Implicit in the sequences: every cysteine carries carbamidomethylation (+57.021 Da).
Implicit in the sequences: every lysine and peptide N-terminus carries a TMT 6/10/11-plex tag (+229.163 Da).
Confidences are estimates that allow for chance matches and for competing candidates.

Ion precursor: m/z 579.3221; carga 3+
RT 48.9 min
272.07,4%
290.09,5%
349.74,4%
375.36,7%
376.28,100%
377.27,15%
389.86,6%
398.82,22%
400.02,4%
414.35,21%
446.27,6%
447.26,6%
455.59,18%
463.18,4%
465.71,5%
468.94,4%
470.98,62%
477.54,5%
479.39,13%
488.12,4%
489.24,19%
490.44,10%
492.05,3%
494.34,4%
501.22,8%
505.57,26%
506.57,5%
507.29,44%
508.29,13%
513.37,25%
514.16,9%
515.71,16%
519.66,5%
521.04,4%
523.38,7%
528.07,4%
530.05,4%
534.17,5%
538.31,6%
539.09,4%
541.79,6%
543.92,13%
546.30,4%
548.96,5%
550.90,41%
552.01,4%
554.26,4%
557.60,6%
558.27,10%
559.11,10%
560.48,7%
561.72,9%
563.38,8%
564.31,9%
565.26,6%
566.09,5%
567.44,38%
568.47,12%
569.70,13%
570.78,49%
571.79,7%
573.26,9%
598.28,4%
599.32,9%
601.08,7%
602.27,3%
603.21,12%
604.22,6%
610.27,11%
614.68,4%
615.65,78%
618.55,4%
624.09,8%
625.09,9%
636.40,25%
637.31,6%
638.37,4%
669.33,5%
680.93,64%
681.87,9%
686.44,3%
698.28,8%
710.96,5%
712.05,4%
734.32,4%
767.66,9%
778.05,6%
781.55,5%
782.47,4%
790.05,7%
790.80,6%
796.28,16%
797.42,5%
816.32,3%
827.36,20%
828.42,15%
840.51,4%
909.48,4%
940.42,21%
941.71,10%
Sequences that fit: {"QLQVELCEMK": "99%"}
Chemical formula: C69[13C]8H132N16[15N]2O22S2
Theoretical neutral mass: 1734.9414 Da
Bond coverage: 7 of 9
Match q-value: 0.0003
Neutral mass: 1734.944 Da
Residues whose order the peaks leave open: Q1-Q3
Ion assignments:
376.28  y1
377.27  y1 isotope
398.82  y4(2+)
414.35  b5(2+)
455.59  y5(2+)
470.98  b6(2+)
489.24  y2-H2O
507.29  y2
508.29  y2 isotope
550.90  b7(2+)
569.70  y7(2+)
573.26  precursor-H2O(3+)
599.32  b3
615.65  b8(2+)
636.40  y3
637.31  y3 isotope
680.93  b9(2+)
698.28  b4
796.28  y4
797.42  y4 isotope
827.36  b5
909.48  y5
940.42  b6

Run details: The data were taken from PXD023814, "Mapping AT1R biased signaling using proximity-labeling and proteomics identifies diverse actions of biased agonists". Organism(s): Homo sapiens. Experimental condition: material: cells (streptavidin-enriched proximity-labeled proteins); genotype: doxycycline-inducible AT1R-APEX overexpression; extract: biotin-streptavidin enrichment; method: TMT multiplexed labeling, Orbitrap. The proteins underwent trypsin digestion. The fragments were produced by CID. Fragments were measured at unit resolution, so match them within 0.5 m/z.